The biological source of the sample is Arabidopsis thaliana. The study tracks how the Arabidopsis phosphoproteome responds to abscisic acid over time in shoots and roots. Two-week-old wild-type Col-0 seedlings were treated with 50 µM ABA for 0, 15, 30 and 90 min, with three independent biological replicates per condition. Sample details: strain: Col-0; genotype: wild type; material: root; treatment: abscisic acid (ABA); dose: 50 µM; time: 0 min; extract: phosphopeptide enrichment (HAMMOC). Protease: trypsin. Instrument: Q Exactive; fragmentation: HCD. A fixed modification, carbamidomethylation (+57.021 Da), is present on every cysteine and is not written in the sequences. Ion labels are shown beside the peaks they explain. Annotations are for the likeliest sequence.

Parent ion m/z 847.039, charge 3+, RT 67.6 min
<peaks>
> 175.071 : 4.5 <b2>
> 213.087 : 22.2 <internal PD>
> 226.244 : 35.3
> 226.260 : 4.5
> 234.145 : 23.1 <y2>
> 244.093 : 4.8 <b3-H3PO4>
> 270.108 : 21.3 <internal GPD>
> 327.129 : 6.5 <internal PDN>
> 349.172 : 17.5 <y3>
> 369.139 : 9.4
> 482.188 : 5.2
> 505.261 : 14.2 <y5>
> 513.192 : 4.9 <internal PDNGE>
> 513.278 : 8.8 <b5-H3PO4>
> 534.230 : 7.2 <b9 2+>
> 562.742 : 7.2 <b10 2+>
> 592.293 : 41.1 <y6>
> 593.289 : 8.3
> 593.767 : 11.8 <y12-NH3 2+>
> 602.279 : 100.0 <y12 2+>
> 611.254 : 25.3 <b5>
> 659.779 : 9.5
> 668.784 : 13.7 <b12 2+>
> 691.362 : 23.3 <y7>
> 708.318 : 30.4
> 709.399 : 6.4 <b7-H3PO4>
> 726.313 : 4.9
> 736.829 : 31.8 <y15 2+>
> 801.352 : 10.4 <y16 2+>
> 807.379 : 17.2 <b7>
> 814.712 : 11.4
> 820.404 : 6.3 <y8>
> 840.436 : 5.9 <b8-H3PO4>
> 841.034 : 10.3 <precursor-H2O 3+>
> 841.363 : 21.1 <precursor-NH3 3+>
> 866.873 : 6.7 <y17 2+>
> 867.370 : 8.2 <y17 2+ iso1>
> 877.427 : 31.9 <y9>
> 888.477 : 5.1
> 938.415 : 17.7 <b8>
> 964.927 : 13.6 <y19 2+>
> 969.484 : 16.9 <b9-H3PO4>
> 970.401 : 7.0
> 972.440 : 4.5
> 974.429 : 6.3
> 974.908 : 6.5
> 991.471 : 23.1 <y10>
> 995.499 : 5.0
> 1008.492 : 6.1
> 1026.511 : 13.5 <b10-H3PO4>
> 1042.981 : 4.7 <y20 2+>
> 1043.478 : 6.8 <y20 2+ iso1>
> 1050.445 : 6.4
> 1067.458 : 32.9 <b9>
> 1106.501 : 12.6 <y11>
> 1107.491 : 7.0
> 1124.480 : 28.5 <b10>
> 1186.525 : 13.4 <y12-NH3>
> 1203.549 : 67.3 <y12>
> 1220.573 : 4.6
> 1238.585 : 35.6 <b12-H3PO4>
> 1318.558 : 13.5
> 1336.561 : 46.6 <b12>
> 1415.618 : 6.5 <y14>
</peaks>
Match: SSS[Phospho]LRPVMEGPDPDNGEVSGVDSK (leaning) or SS[Phospho]SLRPVMEGPDPDNGEVSGVDSK (doubtful) or S[Phospho]SSLRPVMEGPDPDNGEVSGVDSK (doubtful)